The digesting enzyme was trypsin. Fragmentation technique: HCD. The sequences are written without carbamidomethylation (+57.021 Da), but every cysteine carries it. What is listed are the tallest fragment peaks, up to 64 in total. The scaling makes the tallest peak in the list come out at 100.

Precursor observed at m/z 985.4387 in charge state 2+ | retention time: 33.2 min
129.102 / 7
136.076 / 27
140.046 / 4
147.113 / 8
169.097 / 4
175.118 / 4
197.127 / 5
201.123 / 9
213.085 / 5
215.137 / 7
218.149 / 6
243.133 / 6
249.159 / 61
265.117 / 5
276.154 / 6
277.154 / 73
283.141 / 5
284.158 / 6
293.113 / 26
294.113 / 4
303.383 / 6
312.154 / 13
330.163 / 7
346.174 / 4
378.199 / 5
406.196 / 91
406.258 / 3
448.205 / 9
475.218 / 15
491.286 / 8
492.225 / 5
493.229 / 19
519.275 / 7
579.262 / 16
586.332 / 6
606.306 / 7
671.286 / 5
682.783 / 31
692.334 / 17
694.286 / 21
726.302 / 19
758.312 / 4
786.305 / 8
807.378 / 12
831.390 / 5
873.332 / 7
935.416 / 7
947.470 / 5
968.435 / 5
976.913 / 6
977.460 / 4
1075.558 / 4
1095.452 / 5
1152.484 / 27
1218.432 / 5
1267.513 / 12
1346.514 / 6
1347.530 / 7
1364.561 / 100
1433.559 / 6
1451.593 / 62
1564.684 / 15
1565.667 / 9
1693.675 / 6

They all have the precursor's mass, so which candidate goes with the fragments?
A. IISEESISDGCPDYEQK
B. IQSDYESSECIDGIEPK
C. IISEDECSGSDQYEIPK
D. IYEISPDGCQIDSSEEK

IYEISPDGCQIDSSEEK, choice D. Matched b and y fragment ions: 1 for A, 1 for B, 1 for C and 20 for D.

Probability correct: 0.99
Ion assignments:
y1-H2O: 129.102
imm Y: 136.076
y1: 147.113
int(IS): 201.123
int(PD): 213.085
int(EI-CO): 215.137
int(EI): 243.133
a2: 249.159
int(YE-CO): 265.117
y2: 276.154
b2: 277.154
int(YE): 293.113
int(EIS-H2O): 312.154
int(EIS): 330.163
a3: 378.199
b3: 406.196
a4: 491.286
y4: 492.225
int(YEIS): 493.229
b4: 519.275
y5: 579.262
b5: 606.306
y12²⁺: 682.783
y6: 694.286
y13²⁺: 726.302
y7: 807.378
y8: 935.416
prec-NH3²⁺: 976.913
y9: 1095.452
y10: 1152.484
y11: 1267.513
y12-NH3: 1347.530
y12: 1364.561
y13-H2O: 1433.559
y13: 1451.593
y14: 1564.684
b14: 1565.667